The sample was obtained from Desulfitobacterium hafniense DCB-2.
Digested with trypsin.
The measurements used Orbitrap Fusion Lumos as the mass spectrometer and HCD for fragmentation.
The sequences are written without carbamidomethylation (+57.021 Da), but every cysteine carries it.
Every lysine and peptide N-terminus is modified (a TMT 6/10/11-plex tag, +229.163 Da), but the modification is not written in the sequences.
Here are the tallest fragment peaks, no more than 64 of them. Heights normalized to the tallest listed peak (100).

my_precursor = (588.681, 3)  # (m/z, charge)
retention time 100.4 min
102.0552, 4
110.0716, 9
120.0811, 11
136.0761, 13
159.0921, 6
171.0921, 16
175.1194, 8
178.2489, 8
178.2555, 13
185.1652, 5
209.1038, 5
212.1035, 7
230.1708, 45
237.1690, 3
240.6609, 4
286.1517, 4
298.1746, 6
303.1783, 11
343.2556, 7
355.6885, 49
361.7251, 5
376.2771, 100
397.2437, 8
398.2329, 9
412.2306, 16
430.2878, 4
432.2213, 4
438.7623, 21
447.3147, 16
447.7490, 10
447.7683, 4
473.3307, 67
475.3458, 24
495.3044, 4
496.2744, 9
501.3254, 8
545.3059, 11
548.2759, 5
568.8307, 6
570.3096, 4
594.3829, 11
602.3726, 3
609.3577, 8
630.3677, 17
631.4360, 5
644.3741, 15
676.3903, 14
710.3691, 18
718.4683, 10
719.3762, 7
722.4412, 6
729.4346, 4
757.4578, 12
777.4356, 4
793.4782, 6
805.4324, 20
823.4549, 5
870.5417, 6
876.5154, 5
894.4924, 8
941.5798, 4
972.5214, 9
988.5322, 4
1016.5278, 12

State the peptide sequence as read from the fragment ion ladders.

The precursor, m/z 588.681 with charge state 3+, has neutral mass 1763.021 Da.

Series: y; read from: C-terminus; start: water plus a proton (19.018):
y1 175.1194: +156.1016 = R
y2 303.1783: +128.0589 = Q
y3 432.2213: +129.0430 = E
y4 545.3059: +113.0846 = L/I
y5 644.3741: +99.0682 = V
y6 757.4578: +113.0837 = L/I
y7 870.5417: +113.0839 = L/I
y8 941.5798: +71.0381 = A
Delta (MH+ - last y): 822.45 = unidentified residues

b series from the N-terminal end, starting value H+ (1.007):
b1 343.2556: +342.2483 = L/I with the terminal +229.16
b? 710.3691: +367.1135 = unidentified residues
b? 823.4549: +113.0858 = L/I
b? 894.4924: +71.0375 = A

From these steps alone: L<gap 367.1135>LALLVLEQR. I and L are not distinguished.

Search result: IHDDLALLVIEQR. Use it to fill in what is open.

HDD weighs 367.113, for the gap of 367.1135.
The whole peptide comes to 1763.014 Da, against 1763.021 measured.

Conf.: confident
Labelled peaks:
* 102.0552 = imm. E
* 110.0716 = imm. H
* 175.1194 = y1
* 230.1708 = cleaved tag
* 240.6609 = b2^2+
* 286.1517 = y2-NH3
* 298.1746 = b3^2+
* 303.1783 = y2
* 343.2556 = b1
* 355.6885 = b4^2+
* 412.2306 = b5^2+
* 432.2213 = y3
* 447.7490 = b6^2+
* 545.3059 = y4
* 644.3741 = y5
* 710.3691 = b4
* 757.4578 = y6
* 823.4549 = b5
* 870.5417 = y7
* 894.4924 = b6
* 941.5798 = y8